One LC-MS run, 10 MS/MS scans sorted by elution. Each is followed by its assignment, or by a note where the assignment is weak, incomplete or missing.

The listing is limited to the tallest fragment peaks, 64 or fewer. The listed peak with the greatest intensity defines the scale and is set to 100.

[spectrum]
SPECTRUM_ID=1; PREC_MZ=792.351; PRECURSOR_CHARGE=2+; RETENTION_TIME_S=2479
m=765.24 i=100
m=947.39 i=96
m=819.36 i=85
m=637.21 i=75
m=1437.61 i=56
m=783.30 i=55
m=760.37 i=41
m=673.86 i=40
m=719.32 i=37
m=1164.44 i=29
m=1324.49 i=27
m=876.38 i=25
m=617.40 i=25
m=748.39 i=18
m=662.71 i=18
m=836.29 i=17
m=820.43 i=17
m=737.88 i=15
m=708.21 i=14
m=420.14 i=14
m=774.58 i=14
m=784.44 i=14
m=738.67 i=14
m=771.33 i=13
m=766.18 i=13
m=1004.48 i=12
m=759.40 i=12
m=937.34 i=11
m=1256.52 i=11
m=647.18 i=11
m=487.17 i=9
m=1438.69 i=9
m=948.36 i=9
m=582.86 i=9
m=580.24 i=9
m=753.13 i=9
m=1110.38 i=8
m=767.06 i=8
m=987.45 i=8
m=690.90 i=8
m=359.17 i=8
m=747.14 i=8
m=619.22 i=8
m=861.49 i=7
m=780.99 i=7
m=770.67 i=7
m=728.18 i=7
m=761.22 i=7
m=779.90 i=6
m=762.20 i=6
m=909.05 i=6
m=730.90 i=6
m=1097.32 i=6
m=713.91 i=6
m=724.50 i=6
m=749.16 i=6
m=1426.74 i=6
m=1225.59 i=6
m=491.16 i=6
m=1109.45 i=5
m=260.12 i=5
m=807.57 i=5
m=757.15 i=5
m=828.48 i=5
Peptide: [+229.1629]-EQC[+57.0215]TAGAGC[+57.0215]C[+57.0215]LQ
Posterior probability: 99%
Peak identities:
ion	m/z
y2	260.12
y3	420.14
y4	580.24
y5	637.21
y6	708.21
y7	765.24
y8	836.29
y9	937.34
y10	1097.32
b1	359.17
b2	487.17
b3	647.18
b4	748.39
b5	819.36
b6	876.38
b7	947.39
b8	1004.48
b9	1164.44
b10	1324.49
b11	1437.61
b8-NH3	987.45
precursor-H2O 2+	783.30
y7 isotope	766.18
b5 isotope	820.43
b7 isotope	948.36
b11 isotope	1438.69

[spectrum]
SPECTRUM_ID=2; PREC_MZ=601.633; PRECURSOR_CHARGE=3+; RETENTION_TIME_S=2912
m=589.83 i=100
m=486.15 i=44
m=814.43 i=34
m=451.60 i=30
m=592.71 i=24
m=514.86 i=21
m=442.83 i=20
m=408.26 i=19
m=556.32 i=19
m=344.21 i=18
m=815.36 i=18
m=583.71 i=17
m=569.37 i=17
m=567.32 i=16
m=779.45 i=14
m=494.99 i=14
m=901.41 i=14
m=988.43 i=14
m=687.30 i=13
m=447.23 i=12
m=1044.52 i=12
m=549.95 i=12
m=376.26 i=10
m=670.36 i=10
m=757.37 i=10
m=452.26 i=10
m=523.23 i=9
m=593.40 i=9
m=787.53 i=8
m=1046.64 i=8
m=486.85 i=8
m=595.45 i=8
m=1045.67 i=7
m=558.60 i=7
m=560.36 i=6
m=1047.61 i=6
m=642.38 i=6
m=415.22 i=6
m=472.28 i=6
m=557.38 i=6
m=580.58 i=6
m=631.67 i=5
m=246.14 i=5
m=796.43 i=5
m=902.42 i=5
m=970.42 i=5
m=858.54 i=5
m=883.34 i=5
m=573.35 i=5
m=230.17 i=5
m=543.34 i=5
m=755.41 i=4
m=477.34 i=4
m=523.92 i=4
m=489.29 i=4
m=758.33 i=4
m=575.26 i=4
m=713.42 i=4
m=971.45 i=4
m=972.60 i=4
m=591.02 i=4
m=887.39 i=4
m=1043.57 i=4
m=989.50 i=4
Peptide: [+229.1629]-SAPAMQSSGSFNYAR
Posterior probability: 99%
Peak identities:
ion	m/z
y2	246.14
y4	523.23
y5	670.36
y6	757.37
y7	814.43
y8	901.41
y9	988.43
y9 2+	494.99
b4	556.32
b5	687.30
b5 2+	344.21
b9	1046.64
b9 2+	523.92
b10 2+	567.32
b13 2+	779.45
y9-H2O	970.42
y10-H2O 2+	549.95
b9-H2O 2+	514.86
b7-H2O 2+ or y8-NH3 2+	442.83
b7 2+ or y8 2+	451.60
b4 isotope	557.38
y6 isotope	758.33
b9 isotope	1047.61

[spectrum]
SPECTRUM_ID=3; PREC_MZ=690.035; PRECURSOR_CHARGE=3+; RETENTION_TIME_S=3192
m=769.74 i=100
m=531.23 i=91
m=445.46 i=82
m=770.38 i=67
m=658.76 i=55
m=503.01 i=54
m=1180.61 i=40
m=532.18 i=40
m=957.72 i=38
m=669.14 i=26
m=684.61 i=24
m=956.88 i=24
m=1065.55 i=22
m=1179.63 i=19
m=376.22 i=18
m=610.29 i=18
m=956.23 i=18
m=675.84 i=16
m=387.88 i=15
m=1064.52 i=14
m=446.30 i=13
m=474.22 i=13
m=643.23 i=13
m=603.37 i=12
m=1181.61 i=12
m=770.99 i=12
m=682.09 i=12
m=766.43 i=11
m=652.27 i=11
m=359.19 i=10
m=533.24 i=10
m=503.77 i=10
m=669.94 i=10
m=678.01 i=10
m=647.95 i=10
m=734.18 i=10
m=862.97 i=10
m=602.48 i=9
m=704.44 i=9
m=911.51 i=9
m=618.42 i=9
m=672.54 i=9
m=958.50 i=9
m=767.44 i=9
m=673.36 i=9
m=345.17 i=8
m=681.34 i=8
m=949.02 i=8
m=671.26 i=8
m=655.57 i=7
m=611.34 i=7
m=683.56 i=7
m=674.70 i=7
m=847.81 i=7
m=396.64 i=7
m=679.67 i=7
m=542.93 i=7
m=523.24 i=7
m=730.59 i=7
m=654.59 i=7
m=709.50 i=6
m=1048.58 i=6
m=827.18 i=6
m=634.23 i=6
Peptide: [+229.1629]-DADSRN[+0.9840]DQAVGVSFK[+229.1629]
Posterior probability: 90%
Not ruled out: [+229.1629]-DADSRNDQ[+0.9840]AVGVSFK[+229.1629] [5%]
These differ only in where the modification sits.
Peak identities (top candidate):
ion	m/z
y1	376.22
y2	523.24
y3	610.29
y4	709.50
y5	766.43
y8	1064.52
y9	1179.63
y10 2+	647.95
y12 2+	769.74
y13 2+	827.18
b1	345.17
b3	531.23
b5 2+	387.88
b6 2+	445.46
b7 2+	503.01
b9 2+	602.48
b10 2+	652.27
y1-NH3	359.19
b11-H2O 2+	671.26
b3 isotope	532.18
y3 isotope	611.34

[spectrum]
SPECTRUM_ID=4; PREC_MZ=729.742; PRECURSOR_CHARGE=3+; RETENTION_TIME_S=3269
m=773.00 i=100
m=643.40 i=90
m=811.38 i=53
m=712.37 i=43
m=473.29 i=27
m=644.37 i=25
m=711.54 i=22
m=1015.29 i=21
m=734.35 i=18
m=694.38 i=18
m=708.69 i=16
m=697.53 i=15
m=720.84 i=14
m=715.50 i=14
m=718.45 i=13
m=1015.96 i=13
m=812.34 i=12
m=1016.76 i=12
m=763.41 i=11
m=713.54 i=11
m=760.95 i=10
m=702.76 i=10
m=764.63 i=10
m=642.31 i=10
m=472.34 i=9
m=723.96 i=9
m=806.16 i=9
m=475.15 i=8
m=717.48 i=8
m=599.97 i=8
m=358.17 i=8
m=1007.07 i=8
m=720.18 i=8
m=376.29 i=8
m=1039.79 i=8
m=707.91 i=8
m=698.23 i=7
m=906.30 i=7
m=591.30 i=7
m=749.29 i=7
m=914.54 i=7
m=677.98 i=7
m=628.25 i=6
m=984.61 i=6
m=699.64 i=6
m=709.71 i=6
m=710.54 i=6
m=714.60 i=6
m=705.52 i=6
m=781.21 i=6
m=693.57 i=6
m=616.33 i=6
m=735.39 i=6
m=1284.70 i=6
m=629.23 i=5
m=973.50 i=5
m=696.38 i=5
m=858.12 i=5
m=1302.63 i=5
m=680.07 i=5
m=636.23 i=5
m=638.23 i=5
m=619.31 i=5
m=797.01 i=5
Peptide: [+229.1629]-QNFDVRPQSGAN[+0.9840]GLPK[+229.1629]
Posterior probability: 98%
Peak identities:
ion	m/z
y1	376.29
y2	473.29
y4	643.40
y8	973.50
y10 2+	599.97
y11 2+	677.98
b1	358.17
b2	472.34
b3	619.31
b4	734.35
b10 2+	680.07
b11 2+	715.50
b12 2+	773.00
b14 2+	858.12
y6-H2O	811.38
y12-H2O 2+	718.45
b9-H2O 2+	642.31
precursor-H2O 3+	723.96
y4 isotope	644.37
b4 isotope	735.39
y6-H2O isotope	812.34

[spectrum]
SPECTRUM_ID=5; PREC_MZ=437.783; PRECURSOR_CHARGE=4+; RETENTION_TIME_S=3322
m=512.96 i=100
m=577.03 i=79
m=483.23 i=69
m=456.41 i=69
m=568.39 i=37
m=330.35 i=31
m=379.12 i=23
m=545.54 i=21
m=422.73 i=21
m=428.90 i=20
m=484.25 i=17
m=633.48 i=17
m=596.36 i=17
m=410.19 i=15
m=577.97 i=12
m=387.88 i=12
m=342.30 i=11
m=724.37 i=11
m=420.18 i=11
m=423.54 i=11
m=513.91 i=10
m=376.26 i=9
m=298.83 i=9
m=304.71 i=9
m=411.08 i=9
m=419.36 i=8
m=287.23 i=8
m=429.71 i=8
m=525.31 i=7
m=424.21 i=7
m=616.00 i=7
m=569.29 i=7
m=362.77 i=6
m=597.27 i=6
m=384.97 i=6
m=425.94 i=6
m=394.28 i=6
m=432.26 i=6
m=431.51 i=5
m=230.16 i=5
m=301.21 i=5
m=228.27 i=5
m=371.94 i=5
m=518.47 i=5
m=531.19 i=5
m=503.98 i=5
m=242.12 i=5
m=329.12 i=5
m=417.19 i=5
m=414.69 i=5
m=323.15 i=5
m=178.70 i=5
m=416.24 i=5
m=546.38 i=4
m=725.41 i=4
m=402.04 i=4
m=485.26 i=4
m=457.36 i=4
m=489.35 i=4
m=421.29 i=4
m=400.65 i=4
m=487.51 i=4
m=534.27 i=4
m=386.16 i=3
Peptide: [+229.1629]-GPVLQLHDLK[+229.1629]R[+14.0157]
Posterior probability: 50%
Not ruled out: [+229.1629]-GPVLQLHD[+14.0157]LK[+229.1629]R [40%]
These differ only in where the modification sits.
Peak identities (top candidate):
ion	m/z
y3 2+	330.35
y4 2+	387.88
y5 2+	456.41
y5 3+	304.71
y6 2+	512.96
y6 3+	342.30
y7 2+	577.03
y8 2+	633.48
y8 3+	422.73
b1	287.23
b3	483.23
b4	596.36
b5	724.37
b6 2+	419.36
b8 2+	545.54
b6-H2O 2+	410.19
b3 isotope	484.25
b4 isotope	597.27
b5 isotope	725.41

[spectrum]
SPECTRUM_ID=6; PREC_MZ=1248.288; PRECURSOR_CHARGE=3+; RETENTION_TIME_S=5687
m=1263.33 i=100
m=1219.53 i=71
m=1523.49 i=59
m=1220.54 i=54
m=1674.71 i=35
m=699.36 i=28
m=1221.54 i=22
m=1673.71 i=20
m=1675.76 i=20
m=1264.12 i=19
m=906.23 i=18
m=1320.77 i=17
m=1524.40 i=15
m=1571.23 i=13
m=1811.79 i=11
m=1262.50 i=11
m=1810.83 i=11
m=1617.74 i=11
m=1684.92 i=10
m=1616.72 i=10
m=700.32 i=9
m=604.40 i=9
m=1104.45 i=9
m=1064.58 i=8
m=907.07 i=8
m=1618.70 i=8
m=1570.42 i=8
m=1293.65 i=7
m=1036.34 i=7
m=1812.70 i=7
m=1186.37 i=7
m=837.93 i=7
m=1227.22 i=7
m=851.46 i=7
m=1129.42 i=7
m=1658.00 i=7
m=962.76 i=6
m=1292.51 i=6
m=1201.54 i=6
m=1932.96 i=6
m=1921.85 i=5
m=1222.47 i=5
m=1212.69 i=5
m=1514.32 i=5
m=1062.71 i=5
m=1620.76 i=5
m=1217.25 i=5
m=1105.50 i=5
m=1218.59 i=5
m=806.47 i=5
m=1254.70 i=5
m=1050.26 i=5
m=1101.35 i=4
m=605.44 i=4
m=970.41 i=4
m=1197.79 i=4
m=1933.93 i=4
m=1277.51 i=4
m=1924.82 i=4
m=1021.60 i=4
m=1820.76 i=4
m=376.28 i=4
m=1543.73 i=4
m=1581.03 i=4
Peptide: [+229.1629]-SLGPN[+0.9840]SC[+57.0215]SAN[+0.9840]GPGLYLIHGPNLYC[+57.0215]YSDVEK[+229.1629]
Posterior probability: 35%
Not ruled out: [+229.1629]-SLGPNSC[+57.0215]SAN[+0.9840]GPGLYLIHGPN[+0.9840]LYC[+57.0215]YSDVEK[+229.1629] [30%]; [+229.1629]-SLGPN[+0.9840]SC[+57.0215]SANGPGLYLIHGPN[+0.9840]LYC[+57.0215]YSDVEK[+229.1629] [15%]
These differ only in where the modification sits.
Peak identities (top candidate):
ion	m/z
y1	376.28
y3	604.40
y5	806.47
y7	1129.42
y8	1292.51
y11	1616.72
y12	1673.71
y13	1810.83
y13 2+	906.23
y20 2+	1262.50
b5	699.36
b9	1104.45
b10	1219.53
b14	1543.73
b17	1932.96
b27 2+	1570.42
y26-H2O 2+	1571.23
b10-H2O	1201.54
b22-H2O 2+	1217.25
y3 isotope	605.44
b5 isotope	700.32
b9 isotope	1105.50
b10 isotope	1220.54
y11 isotope	1617.74
y13 isotope	1811.79
b17 isotope	1933.93

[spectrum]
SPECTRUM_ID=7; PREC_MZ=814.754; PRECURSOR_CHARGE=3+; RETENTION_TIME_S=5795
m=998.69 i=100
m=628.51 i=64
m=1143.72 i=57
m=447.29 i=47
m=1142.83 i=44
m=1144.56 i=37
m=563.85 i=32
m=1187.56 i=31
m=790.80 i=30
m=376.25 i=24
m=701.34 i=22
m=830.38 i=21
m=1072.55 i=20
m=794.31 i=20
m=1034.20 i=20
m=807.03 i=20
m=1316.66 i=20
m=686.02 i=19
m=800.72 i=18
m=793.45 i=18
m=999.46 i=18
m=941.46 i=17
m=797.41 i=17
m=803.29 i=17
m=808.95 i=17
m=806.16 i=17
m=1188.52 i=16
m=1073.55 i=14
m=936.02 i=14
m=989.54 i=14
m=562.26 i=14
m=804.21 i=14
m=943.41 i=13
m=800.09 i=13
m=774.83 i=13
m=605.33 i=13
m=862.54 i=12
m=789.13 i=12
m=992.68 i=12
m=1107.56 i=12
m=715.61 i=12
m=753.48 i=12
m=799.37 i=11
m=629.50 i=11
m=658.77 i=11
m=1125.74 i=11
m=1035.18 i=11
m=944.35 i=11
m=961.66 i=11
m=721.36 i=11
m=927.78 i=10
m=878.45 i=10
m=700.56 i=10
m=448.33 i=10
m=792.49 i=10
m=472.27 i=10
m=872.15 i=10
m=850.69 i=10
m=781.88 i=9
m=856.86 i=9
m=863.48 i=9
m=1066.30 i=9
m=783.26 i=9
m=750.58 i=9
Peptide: no reliable match

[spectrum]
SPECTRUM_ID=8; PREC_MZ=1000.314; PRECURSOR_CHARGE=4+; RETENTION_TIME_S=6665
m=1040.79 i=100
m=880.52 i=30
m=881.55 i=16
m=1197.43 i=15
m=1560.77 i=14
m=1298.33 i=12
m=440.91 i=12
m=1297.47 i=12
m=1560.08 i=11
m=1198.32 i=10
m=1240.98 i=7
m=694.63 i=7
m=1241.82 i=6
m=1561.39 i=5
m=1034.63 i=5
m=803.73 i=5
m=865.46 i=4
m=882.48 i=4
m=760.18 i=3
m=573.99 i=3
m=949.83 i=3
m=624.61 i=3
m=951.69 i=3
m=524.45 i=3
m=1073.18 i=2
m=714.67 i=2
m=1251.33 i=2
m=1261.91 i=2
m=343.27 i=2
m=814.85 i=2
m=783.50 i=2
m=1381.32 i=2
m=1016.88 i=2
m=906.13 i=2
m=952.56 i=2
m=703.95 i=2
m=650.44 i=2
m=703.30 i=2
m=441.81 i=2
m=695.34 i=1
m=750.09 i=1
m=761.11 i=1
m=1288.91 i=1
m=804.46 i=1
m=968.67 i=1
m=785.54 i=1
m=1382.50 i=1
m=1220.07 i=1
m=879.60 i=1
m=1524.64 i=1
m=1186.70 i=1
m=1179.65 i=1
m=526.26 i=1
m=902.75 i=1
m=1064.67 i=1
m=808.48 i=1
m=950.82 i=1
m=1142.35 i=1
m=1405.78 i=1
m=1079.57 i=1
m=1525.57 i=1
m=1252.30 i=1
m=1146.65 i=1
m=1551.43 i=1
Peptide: unassigned

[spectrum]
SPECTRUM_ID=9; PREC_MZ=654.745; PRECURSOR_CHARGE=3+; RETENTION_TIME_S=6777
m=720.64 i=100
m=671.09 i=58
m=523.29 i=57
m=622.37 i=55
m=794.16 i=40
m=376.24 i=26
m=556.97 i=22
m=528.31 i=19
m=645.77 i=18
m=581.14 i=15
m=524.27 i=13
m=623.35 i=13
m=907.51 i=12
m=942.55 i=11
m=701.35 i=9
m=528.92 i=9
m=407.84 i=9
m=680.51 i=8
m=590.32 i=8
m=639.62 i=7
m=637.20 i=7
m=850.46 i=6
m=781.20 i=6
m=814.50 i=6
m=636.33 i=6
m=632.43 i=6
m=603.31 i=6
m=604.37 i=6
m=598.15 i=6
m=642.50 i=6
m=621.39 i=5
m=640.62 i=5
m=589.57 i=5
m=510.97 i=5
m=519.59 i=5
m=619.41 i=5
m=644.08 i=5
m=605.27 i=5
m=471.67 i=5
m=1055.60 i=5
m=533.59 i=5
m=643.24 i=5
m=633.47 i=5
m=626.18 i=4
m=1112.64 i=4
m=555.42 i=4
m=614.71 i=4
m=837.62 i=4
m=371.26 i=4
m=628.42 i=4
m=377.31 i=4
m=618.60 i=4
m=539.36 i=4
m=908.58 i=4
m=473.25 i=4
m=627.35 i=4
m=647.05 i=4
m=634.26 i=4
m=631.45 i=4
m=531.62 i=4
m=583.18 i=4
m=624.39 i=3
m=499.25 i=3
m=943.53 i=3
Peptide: [+229.1629]-VVSSVLQLGN[+0.9840]IVFK[+229.1629]
Posterior probability: 95%
Peak identities:
ion	m/z
y1	376.24
y2	523.29
y3	622.37
y5	850.46
y6	907.51
y7 2+	510.97
y9 2+	631.45
b5	701.35
b6	814.50
b6 2+	407.84
b7	942.55
b8	1055.60
b8 2+	528.31
b9	1112.64
b9 2+	556.97
b11 2+	671.09
b12 2+	720.64
b13 2+	794.16
y1 isotope	377.31
y2 isotope	524.27
y3 isotope	623.35
y6 isotope	908.58
b7 isotope	943.53

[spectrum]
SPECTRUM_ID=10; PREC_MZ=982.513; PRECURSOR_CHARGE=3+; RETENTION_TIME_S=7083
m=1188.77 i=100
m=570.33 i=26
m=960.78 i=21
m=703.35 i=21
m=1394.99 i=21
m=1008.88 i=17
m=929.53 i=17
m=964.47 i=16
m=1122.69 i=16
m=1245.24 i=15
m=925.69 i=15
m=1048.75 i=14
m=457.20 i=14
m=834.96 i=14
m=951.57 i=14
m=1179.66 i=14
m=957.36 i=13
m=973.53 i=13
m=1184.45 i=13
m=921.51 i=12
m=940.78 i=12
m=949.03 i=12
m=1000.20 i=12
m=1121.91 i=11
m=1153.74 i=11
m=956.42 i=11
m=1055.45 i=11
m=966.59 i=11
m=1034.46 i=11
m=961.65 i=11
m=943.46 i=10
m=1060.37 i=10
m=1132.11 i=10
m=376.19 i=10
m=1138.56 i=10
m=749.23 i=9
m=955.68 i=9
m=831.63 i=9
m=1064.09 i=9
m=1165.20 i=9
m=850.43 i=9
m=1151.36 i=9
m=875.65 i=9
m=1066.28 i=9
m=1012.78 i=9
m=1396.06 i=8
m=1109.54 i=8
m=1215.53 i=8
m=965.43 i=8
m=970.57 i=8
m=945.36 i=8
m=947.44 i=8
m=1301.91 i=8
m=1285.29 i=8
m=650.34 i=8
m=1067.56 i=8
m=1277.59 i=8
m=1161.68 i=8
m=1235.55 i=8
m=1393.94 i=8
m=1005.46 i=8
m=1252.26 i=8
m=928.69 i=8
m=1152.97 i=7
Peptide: [+229.1629]-NLIPFDQMTIEDLNEAFPETK[+229.1629] with a sodium ion in place of a proton (+21.982 Da) (unlocalised)
Posterior probability: 90%
Peak identities:
ion	m/z
y1	376.19
y4	703.35
y5	850.43
y6	921.51
y9	1277.59
y15 2+	1008.88
y18 2+	1188.77
y19 2+	1245.24
y20 2+	1301.91
b2	457.20
b3	570.33
b6	929.53
b12 2+	834.96
b16 2+	1048.75
b19 2+	1235.55
y18-H2O 2+	1179.66
b4-NH3	650.34
b18-H2O 2+	1161.68

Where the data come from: The sample analysed here came from Homo sapiens. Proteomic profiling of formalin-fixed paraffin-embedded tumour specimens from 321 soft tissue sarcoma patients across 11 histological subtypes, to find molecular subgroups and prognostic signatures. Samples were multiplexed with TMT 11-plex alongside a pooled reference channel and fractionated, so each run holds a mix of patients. Experimental condition: material: formalin-fixed paraffin-embedded tumour tissue; clinical group: soft tissue sarcoma; mixed: 10 sarcoma patient samples plus pooled reference; fraction: high-pH fraction 05. Proteolysis was carried out with trypsin. Fragment spectra were generated by CID and measured on Orbitrap Fusion Lumos. The fragment scans are low resolution (about ±0.5 m/z).